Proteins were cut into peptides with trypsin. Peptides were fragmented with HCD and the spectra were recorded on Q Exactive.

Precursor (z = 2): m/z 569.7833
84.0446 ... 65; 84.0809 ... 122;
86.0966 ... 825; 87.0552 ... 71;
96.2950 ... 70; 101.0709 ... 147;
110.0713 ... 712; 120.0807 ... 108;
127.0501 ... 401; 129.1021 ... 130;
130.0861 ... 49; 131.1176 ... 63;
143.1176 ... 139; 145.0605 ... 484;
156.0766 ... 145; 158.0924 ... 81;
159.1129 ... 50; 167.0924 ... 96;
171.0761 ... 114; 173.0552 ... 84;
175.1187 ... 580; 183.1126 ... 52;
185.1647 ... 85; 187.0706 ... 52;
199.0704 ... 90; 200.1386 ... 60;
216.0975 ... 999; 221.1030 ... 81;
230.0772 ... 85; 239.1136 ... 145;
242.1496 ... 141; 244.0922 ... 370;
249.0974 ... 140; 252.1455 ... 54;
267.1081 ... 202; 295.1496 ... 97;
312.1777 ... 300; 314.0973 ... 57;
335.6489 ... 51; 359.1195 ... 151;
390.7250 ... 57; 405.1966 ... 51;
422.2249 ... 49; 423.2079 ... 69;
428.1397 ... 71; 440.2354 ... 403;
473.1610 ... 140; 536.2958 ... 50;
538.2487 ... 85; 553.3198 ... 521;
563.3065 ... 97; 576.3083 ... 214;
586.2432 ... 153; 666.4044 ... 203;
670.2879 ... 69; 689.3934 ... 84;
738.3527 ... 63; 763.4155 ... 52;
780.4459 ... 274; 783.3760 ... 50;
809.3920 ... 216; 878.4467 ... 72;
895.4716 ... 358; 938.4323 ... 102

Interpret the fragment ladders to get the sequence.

For precursor m/z 569.7833 and charge 2+: neutral mass 1137.552 Da.

y ions: C-terminus first, starting mass water plus a proton (19.018):
y1 175.1187: +156.1009 = R
y2 312.1777: +137.0590 = H
y3 440.2354: +128.0577 = Q
y4 553.3198: +113.0844 = L/I
y5 666.4044: +113.0846 = L/I
y6 780.4459: +114.0415 = N
y7 895.4716: +115.0257 = D
MH+ - last y ion: 243.09 = a mass that would fit D + Q, or E + N, or G + W

b fragments, read from the N-terminus, starting with one proton (1.007):
b1 173.0552: +172.0479 = D with the terminal +57.02
b2 244.0922: +71.0370 = A
b3 359.1195: +115.0273 = D
b4 473.1610: +114.0415 = N
b5 586.2432: +113.0822 = L/I

So the match is [+57.0215]-DADNLLQHR, and its mass works out to 1137.553 Da. Telling L from I takes more than these masses.

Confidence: fairly high
Assigned peaks:
84.0446 → imm Q-NH3
86.0966 → imm L/I
87.0552 → imm N
101.0709 → imm Q
110.0713 → imm H
145.0605 → a1
158.0924 → y1-NH3
173.0552 → b1
175.1187 → y1
187.0706 → int(AD)
216.0975 → a2
230.0772 → int(DN)
242.1496 → int(LQ)
244.0922 → b2
295.1496 → y2-NH3
312.1777 → y2
359.1195 → b3
390.7250 → y6++
422.2249 → y3-H2O
423.2079 → y3-NH3
440.2354 → y3
473.1610 → b4
536.2958 → y4-NH3
553.3198 → y4
586.2432 → b5
666.4044 → y5
763.4155 → y6-NH3
780.4459 → y6
878.4467 → y7-NH3
895.4716 → y7